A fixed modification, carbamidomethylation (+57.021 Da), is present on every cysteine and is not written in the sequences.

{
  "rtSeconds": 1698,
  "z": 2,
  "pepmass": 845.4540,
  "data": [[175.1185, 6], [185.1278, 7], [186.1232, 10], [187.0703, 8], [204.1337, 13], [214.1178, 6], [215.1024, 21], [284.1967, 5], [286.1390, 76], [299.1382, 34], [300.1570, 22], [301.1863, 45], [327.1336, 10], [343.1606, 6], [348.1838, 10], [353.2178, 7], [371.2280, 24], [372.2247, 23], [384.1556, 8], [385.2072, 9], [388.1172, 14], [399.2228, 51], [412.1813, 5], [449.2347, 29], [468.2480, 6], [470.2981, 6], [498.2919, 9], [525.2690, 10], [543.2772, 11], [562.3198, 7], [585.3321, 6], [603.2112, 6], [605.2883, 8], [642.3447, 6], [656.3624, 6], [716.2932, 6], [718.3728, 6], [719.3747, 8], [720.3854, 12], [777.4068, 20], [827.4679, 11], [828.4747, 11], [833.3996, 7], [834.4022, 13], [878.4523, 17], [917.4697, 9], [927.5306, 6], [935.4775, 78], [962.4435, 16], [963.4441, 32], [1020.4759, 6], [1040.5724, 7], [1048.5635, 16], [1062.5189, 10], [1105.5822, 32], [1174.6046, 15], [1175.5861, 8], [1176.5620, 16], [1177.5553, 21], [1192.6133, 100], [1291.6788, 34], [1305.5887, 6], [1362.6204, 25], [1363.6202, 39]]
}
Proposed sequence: VDALVSGIGTGGTITGSGK (0.99)
Precursor error: -0.6 ppm
Matched intensity: 58%
Bond coverage: 14 of 18
Neutral mass: 1688.893 Da
Order taken from the database: V1-D2, G12-T13, G16-S17, G18-K19
Labelled peaks: 1192.6133 (y14), 935.4775 (y11), 286.1390 (b3), 399.2228 (b4), 1291.6788 (y15), 1105.5822 (y13), 449.2347 (y5), 371.2280 (a4), 300.1570 (int(DAL)), 215.1024 (b2), 777.4068 (y9), 878.4523 (y10), 1048.5635 (y12), 1174.6046 (y14-H2O), 204.1337 (y2), 720.3854 (y8), 348.1838 (y4), 186.1232 (y2-H2O), 917.4697 (y11-H2O), 498.2919 (b5), 1175.5861 (y14-NH3), 187.0703 (int(DA)), 562.3198 (y6), 185.1278 (int(AL)), 468.2480 (y11²⁺), 642.3447 (b7), 470.2981 (a5), 284.1967 (int(ALV))
Likely also present: EEM(+15.99)SQLTGQNSGDVNVEINVAPGK (3+), giving 301.1863 (y3), 372.2247 (y4), 585.3321 (y6), 1040.5724 (y10)

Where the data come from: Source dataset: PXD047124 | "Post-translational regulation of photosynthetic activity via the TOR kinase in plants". The sample comes from Nicotiana benthamiana. Sample details: material: leaf; treatment: biotin labelling; time: 30 min; extract: streptavidin enrichment of biotinylated proteins. Protease for the digest: trypsin. The instrument in this experiment was Q Exactive; ions were fragmented by HCD.